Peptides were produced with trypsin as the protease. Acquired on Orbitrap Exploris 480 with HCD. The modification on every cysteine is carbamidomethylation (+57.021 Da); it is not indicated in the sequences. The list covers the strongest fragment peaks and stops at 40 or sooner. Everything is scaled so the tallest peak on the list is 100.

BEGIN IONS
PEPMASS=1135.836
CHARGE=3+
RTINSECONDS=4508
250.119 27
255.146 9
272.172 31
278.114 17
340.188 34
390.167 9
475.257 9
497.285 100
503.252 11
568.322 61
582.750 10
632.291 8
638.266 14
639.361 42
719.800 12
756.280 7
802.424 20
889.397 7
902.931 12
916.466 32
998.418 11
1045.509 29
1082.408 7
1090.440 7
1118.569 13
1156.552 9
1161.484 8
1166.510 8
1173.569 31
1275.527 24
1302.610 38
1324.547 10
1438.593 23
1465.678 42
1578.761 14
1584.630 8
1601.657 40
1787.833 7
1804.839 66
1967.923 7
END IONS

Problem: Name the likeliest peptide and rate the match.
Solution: {"NYGGKPNEDDGQYYPELYEQENYAAPQPR": 0.99}

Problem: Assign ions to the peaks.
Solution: a(2) at 250.119 | y(2)-NH3 at 255.146 | y(2) at 272.172 | b(2) at 278.114 | int. PEL at 340.188 | int. YPE at 390.167 | y(4) at 497.285 | int. YPEL at 503.252 | y(5) at 568.322 | int. PELYE at 632.291 | b(12) 2+ at 638.266 | y(6) at 639.361 | b(13) 2+ at 719.800 | y(7) at 802.424 | y(15) 2+ at 902.931 | y(8) at 916.466 | y(9) at 1045.509 | b(10) at 1090.440 | y(10)-NH3 at 1156.552 | y(10) at 1173.569 | b(12) at 1275.527 | y(11) at 1302.610 | b(13) at 1438.593 | y(12) at 1465.678 | y(13) at 1578.761 | b(14)-NH3 at 1584.630 | b(14) at 1601.657 | y(15)-NH3 at 1787.833 | y(16) at 1967.923

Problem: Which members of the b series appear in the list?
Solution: b2, b10, b12, b13 and b14.

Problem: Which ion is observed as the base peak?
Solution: The peak at m/z 497.285 is y(4): the last 4 residues (PQPR), charge 1+.